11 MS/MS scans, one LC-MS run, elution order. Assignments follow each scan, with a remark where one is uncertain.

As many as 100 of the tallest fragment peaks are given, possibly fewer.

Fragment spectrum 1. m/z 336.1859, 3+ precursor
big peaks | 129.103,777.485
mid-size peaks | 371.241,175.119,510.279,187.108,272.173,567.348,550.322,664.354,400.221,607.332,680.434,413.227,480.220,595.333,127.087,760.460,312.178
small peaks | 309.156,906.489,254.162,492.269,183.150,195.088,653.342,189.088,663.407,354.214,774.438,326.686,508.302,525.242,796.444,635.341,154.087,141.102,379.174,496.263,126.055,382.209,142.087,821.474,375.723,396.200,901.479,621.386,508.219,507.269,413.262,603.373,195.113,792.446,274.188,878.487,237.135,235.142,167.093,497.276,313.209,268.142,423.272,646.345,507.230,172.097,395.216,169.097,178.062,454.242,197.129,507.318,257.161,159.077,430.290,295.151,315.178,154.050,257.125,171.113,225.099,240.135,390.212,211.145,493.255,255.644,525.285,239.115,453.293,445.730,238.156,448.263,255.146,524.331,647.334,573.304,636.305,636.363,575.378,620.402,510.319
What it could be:
#1 QTLGPPRTH, very high
Modified residues: none
Molecular formula: C43H71N15O13
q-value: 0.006
Order not shown by the fragments: T2-L3, T8-H9
Assignments:
m/z 510.279: y4
m/z 664.354: y6
m/z 400.221: b4
m/z 607.332: y5
m/z 413.227: y3
m/z 492.269: y4-H2O
m/z 382.209: b4-H2O
m/z 396.200: y3-NH3
m/z 878.487: y8
m/z 497.276: b5
m/z 646.345: y6-H2O
m/z 395.216: y3-H2O
m/z 257.125: y2
m/z 493.255: y4-NH3
m/z 255.644: y4 2+
m/z 239.115: y2-H2O
m/z 647.334: y6-NH3

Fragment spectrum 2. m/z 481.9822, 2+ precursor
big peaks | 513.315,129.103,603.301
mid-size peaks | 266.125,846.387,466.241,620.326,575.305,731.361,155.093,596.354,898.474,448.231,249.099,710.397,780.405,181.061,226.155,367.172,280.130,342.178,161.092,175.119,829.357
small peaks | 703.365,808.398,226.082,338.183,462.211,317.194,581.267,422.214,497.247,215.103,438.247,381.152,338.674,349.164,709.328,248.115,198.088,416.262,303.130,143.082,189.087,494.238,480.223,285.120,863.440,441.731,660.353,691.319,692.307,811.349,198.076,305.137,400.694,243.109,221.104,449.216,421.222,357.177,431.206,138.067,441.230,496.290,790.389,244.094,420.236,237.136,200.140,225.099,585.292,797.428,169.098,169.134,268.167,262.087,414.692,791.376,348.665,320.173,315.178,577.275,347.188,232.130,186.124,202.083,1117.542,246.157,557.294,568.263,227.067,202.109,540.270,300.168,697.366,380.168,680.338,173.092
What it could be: not identified

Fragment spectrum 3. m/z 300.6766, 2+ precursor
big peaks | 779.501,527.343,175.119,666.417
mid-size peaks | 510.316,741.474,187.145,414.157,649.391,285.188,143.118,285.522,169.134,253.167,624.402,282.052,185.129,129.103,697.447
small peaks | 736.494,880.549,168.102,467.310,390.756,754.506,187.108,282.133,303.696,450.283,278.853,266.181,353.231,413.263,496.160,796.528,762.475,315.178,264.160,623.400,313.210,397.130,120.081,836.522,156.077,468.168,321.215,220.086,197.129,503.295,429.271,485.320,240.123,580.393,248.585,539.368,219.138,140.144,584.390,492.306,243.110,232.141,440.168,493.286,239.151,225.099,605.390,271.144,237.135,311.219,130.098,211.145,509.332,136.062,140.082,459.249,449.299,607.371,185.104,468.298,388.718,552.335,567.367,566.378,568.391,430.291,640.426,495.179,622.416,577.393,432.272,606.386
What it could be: unknown

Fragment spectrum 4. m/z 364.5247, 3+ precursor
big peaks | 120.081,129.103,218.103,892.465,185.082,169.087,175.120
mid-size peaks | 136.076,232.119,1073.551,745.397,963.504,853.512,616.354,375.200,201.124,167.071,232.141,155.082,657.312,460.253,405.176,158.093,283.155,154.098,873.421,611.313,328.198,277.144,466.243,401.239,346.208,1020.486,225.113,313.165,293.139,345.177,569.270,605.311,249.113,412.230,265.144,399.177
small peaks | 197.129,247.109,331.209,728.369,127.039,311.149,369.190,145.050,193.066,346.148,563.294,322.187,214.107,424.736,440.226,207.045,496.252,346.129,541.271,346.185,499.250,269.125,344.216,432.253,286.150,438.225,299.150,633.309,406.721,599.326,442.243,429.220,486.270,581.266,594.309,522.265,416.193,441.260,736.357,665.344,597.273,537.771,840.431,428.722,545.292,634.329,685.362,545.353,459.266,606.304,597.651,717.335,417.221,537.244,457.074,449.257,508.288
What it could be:
#1 QAFEREVGR, very high
Modified residues: none
Molecular formula: C46H74N16O15
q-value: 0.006
Order not shown by the fragments: none
Assignments:
m/z 120.081: imm. F
m/z 892.465: y7
m/z 175.120: y1
m/z 745.397: y6
m/z 963.504: y8
m/z 616.354: y5
m/z 232.141: y2
m/z 460.253: y4
m/z 158.093: y1-NH3
m/z 331.209: y3
m/z 728.369: y6-NH3
m/z 438.225: y7-NH3 2+
m/z 599.326: y5-NH3
m/z 442.243: y4-H2O

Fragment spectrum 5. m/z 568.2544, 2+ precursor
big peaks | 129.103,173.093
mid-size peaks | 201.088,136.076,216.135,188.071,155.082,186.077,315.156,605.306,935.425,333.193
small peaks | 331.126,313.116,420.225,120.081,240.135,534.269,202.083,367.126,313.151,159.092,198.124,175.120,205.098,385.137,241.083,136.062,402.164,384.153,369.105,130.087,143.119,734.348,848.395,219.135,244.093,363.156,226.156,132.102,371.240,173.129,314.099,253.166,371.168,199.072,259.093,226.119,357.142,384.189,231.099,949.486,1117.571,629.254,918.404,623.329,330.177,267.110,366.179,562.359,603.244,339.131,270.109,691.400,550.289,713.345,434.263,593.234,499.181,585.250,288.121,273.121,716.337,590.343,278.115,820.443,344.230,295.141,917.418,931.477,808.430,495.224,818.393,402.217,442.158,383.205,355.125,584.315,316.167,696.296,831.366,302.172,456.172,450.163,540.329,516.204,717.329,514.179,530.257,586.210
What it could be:
#1 AESNEANSKW, very high
Modified residues: none
Molecular formula: C47H70N14O19
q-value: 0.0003
Order not shown by the fragments: A1-E2
Assignments:
m/z 173.093: a2
m/z 201.088: b2
m/z 605.306: y5
m/z 935.425: y8
m/z 333.193: y2
m/z 331.126: int ESN
m/z 313.116: int ESN-H2O
m/z 420.225: y3
m/z 534.269: y4
m/z 159.092: imm. W
m/z 205.098: y1
m/z 385.137: b4-NH3
m/z 402.164: b4
m/z 384.153: b4-H2O
m/z 734.348: y6
m/z 848.395: y7
m/z 918.404: y8-NH3
m/z 330.177: int NSK
m/z 270.109: b3-H2O
m/z 288.121: b3
m/z 273.121: int ANS
m/z 716.337: y6-H2O
m/z 917.418: y8-H2O
m/z 402.217: y3-H2O
m/z 316.167: y2-NH3
m/z 831.366: y7-NH3
m/z 717.329: y6-NH3
m/z 514.179: b5-NH3

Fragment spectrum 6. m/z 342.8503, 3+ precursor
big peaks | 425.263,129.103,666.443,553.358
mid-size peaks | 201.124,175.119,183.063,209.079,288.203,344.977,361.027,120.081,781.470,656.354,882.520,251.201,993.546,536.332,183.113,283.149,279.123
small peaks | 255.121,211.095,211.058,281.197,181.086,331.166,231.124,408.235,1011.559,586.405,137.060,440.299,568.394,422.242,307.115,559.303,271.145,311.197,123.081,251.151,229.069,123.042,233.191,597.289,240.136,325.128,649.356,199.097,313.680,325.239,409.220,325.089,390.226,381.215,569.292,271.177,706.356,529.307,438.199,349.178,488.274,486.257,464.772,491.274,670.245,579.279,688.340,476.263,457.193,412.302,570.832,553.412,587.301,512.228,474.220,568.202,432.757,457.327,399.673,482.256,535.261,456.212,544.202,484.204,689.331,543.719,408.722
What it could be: no reliable match

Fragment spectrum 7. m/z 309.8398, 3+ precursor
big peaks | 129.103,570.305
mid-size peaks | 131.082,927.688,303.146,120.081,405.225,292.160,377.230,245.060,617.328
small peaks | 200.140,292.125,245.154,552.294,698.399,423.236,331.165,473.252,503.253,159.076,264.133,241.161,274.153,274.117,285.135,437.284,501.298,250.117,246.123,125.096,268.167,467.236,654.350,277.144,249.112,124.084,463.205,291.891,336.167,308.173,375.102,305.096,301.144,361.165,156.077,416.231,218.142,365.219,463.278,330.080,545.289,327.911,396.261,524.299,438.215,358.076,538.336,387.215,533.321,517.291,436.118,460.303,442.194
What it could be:
#1 SAAKPGLHF, very high
Modified residues: none
Molecular formula: C43H66N12O11
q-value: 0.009
Order not shown by the fragments: S1-A2, H8-F9
Assignments:
m/z 570.305: y5
m/z 131.082: a2
m/z 303.146: y2
m/z 120.081: imm. F
m/z 405.225: int PGLH
m/z 698.399: y6
m/z 473.252: y4
m/z 159.076: b2
m/z 285.135: y2-H2O
m/z 268.167: int PGL
m/z 308.173: int GLH
m/z 416.231: y3
m/z 396.261: int KPGL

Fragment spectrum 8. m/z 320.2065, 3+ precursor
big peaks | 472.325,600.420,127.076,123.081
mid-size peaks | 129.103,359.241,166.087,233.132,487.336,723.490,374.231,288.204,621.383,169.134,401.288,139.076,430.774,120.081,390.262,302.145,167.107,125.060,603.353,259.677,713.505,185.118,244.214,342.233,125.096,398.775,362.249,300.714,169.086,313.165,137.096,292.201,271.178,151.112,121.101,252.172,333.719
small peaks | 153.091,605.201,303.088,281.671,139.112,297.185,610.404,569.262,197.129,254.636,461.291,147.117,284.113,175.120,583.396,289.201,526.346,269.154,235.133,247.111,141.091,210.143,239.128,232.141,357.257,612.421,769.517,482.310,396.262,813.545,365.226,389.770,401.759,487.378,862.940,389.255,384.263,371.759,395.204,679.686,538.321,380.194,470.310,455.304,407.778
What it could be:
#1 SASLIKAIR, high
Modified residues: none
Molecular formula: C42H79N13O12
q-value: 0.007
Order not shown by the fragments: S1-S3
Assignments:
m/z 600.420: y5
m/z 359.241: y3
m/z 487.336: y4
m/z 288.204: y2
m/z 713.505: y6
m/z 300.714: y5 2+
m/z 292.201: y5-NH3 2+
m/z 271.178: y2-NH3
m/z 175.120: y1
m/z 583.396: y5-NH3
m/z 357.257: y6 2+
m/z 470.310: y4-NH3

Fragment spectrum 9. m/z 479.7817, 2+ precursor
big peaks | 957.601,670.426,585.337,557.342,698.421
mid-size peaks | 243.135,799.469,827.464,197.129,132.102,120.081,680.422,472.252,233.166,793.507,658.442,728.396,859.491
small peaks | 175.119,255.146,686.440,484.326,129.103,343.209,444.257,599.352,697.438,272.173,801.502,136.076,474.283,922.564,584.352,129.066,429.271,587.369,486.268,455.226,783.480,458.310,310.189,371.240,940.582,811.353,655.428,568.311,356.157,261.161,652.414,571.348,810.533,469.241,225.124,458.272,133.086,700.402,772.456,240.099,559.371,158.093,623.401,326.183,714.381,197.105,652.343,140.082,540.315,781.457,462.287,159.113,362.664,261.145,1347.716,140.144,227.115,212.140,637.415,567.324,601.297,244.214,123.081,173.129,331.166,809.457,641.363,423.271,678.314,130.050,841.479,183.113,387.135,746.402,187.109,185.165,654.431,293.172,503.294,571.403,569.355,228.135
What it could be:
#1 VSRELIEI, high
Modified residues: none
Molecular formula: C42H75N11O14
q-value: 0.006
Order not shown by the fragments: none
Assignments:
m/z 670.426: a6
m/z 585.337: b5
m/z 557.342: a5
m/z 698.421: b6
m/z 243.135: y2-H2O
m/z 799.469: a7
m/z 827.464: b7
m/z 132.102: y1
m/z 472.252: b4
m/z 859.491: y7
m/z 343.209: b3
m/z 444.257: a4
m/z 486.268: int SREL
m/z 455.226: b4-NH3
m/z 568.311: b5-NH3
m/z 772.456: y6
m/z 326.183: b3-NH3
m/z 159.113: a2
m/z 261.145: y2
m/z 567.324: b5-H2O
m/z 809.457: b7-H2O
m/z 841.479: y7-H2O
m/z 187.109: b2
m/z 293.172: b5 2+

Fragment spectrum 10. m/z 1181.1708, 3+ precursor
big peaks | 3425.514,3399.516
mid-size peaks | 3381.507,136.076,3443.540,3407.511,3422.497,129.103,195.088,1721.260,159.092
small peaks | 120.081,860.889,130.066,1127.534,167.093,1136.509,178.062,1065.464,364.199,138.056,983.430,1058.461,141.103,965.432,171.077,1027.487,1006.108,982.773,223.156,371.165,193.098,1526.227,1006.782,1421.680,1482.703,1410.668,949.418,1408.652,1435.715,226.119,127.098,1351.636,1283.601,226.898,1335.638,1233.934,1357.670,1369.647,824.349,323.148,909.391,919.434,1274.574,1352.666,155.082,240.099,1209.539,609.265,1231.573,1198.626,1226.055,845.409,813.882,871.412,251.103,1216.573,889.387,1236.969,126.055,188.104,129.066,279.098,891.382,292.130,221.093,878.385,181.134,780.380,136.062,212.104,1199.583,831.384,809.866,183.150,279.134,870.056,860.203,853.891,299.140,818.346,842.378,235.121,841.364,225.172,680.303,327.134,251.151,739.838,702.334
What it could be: unknown

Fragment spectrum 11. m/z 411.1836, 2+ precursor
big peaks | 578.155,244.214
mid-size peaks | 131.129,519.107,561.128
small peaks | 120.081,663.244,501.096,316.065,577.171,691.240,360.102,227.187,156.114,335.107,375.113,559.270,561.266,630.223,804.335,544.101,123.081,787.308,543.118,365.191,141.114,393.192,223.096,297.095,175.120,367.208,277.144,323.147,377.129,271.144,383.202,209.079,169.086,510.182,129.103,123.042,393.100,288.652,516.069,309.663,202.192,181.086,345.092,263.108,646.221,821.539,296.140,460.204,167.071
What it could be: unassigned

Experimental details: The sample analysed here came from Homo sapiens. The sample: material: lung tumor tissue; clinical group: non-small cell lung carcinoma; extract: MHC class I immunoprecipitation (W6/32), eluted peptides. Enzyme: none (no digestion step). Instrument = orbitrap.